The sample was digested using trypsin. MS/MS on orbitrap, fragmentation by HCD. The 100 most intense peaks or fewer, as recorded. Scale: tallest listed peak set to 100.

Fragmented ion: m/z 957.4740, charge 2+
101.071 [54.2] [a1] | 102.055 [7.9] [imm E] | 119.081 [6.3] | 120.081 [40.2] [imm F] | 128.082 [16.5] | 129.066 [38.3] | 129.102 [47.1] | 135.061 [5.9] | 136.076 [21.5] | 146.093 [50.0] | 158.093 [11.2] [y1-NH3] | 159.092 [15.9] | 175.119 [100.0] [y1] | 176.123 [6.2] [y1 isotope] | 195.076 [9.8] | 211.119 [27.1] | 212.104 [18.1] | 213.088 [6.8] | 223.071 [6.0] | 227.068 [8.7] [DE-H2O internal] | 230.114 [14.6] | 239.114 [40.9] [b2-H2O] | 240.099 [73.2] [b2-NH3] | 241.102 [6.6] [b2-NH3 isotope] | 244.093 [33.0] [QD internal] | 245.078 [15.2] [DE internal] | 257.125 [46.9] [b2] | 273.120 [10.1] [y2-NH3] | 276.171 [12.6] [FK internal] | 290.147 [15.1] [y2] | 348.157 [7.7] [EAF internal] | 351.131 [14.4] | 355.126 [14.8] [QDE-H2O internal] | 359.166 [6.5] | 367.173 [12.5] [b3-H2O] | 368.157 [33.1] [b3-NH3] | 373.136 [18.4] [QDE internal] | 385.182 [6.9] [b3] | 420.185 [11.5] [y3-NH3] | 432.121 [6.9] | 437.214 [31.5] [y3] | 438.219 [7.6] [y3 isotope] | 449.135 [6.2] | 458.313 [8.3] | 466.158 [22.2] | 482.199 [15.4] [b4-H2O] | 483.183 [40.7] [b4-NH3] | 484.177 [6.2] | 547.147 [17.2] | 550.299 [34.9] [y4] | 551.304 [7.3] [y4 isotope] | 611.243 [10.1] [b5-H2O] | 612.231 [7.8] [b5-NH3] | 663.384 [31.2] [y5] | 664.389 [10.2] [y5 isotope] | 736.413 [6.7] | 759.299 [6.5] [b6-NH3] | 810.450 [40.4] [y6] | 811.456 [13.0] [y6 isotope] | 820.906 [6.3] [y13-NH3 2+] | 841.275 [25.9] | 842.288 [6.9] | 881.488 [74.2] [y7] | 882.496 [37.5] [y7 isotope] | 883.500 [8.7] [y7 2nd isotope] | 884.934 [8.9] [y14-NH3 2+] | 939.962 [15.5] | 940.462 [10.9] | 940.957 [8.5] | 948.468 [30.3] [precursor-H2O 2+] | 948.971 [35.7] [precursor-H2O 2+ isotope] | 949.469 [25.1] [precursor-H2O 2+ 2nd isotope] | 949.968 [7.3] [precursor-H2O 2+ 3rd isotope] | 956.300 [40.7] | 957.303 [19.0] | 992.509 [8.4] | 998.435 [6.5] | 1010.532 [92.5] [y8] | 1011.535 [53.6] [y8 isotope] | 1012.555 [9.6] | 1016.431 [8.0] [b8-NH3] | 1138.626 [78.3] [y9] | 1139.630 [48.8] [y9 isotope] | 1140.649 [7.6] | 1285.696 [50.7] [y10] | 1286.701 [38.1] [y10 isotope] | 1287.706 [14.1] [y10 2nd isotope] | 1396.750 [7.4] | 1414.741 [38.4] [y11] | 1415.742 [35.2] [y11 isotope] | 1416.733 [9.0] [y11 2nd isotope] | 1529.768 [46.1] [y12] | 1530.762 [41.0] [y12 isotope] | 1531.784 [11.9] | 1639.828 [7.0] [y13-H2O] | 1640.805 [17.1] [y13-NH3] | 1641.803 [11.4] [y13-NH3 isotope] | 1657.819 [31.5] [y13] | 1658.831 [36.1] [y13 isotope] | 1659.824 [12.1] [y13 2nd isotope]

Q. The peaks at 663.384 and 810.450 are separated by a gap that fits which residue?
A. It works out to 147.066, which fits phenylalanine (F) (residue mass 147.068).

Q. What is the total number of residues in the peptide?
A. 15 residues in total.

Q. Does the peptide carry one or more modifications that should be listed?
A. No.

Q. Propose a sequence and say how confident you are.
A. QQQDEFKEAFLLFDR, 99%

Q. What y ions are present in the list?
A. y1, y2, y3, y4, y5, y6, y7, y8, y9, y10, y11, y12 and y13.